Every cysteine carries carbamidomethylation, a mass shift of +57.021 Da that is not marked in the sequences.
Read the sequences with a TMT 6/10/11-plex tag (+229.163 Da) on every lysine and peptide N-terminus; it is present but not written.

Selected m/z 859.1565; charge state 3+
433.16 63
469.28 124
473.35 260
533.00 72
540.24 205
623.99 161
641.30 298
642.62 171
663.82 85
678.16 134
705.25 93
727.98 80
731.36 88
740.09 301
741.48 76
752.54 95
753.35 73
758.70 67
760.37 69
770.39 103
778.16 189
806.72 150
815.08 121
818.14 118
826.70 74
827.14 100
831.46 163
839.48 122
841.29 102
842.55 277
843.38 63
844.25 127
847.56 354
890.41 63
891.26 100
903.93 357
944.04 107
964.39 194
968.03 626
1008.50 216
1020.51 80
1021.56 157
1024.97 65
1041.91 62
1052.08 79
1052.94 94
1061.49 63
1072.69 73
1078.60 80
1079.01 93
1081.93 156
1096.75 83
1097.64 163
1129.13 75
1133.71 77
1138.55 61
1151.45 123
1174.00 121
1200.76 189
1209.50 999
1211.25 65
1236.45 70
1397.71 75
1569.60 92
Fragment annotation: 473.35 is y2 +PK, 641.30 is y4 +PA, 770.39 is y5 +Q(+0.98), 1097.64 is y8 +PTE, 727.98 is y9^2+ +K, 964.39 is y14^2+, 1081.93 is y16^2+ +FS, 1138.55 is y17^2+ +L, 705.25 is b5, 1020.51 is b8 +GEE, 740.09 is b10^2+ +TK, 903.93 is b13^2+ +PTE, 968.03 is b14^2+ +Q(+0.98), 1052.08 is b16^2+ +PA, 752.54 is y5-H2O, 1072.69 is y16-H2O^2+, 1129.13 is y17-H2O^2+
Candidate sequences: {"ALFSGGEETKPTEQ(+0.98)PAPK": "90%"}
Formula: C107[13C]12H190N23[15N]3O36
Mass error: +12.7 ppm
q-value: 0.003
Taxon: Escherichia coli
Observed mass: 2574.448 Da

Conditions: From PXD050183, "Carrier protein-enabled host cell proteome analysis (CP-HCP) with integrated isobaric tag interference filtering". The sample was taken from Escherichia coli. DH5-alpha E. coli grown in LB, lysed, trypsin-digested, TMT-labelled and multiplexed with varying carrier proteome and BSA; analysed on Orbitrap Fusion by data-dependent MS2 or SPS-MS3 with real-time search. The sample: strain: DH5-alpha; material: cell lysate digest; medium: LB broth. The protease here was trypsin. MS2 spectra: CID, acquired on Orbitrap Fusion. Fragment masses are of low resolution, good to about 0.5 m/z.